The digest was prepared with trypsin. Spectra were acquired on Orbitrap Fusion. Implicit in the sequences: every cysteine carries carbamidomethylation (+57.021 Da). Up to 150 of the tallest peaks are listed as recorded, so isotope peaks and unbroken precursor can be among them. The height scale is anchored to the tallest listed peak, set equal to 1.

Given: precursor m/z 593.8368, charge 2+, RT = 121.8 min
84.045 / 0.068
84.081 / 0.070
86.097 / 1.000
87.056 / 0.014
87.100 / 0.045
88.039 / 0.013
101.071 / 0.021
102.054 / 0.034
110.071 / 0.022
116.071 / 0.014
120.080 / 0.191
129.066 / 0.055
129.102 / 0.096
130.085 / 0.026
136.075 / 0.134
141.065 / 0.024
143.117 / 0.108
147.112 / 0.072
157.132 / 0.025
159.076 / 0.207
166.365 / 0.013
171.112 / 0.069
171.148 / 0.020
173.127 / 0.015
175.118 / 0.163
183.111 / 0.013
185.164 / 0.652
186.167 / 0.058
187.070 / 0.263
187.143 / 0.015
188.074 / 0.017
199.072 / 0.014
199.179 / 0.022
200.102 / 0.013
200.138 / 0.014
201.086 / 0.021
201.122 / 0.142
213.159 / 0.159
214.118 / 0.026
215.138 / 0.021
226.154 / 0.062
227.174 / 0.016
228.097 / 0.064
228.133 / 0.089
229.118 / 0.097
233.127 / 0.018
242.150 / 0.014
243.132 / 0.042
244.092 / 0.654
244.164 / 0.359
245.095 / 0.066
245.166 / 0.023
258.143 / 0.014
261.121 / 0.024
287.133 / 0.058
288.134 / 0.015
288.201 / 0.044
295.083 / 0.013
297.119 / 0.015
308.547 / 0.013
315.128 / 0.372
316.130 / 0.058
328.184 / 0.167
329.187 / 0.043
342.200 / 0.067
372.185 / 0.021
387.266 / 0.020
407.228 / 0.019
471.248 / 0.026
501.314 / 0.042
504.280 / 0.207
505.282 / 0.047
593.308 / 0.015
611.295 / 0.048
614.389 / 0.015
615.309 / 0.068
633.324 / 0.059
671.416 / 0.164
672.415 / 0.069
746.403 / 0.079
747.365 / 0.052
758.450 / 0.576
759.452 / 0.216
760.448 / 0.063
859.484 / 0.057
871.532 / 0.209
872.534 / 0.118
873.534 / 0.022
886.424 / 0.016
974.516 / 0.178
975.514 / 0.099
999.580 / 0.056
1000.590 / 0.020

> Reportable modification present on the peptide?
Modifications to report: none.

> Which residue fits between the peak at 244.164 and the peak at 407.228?
The step is 163.064; tyrosine (Y) has residue mass 163.063 and matches it.

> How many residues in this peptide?
10 residues.

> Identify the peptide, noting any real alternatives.
VIDLIEPYPK
Estimated confidence: 99%
Lower-ranked matches: n/a

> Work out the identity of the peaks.
imm(L/I) at 86.097, a2 at 185.164, y2 at 244.164, y4 at 504.280, y8 at 974.516, b3 at 328.184, b2 at 213.159, internal-ID-CO at 201.122, imm(Y) at 136.075, y8 isotope at 975.514, internal-ID at 229.118, y1-H2O at 129.102, y6 at 746.403, y1 at 147.112, imm(K-NH3) at 84.081, imm(E-H2O) at 84.045, y5-H2O at 615.309, internal-IDL at 342.200, y2-H2O at 226.154, y5 at 633.324, a2 isotope at 186.167, y7 at 859.484, y4 isotope at 505.282, imm(L/I) isotope at 87.100, b3 isotope at 329.187, internal-IE at 243.132, imm(E) at 102.054, y1-NH3 at 130.085, internal-PY at 261.121, y2 isotope at 245.166, internal-LI-CO at 199.179, internal-IE-CO at 215.138, y3 at 407.228, internal-PY-CO at 233.127, internal-LI at 227.174, imm(D) at 88.039

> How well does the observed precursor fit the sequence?
Expected m/z 593.8395; deviation -4.6 ppm.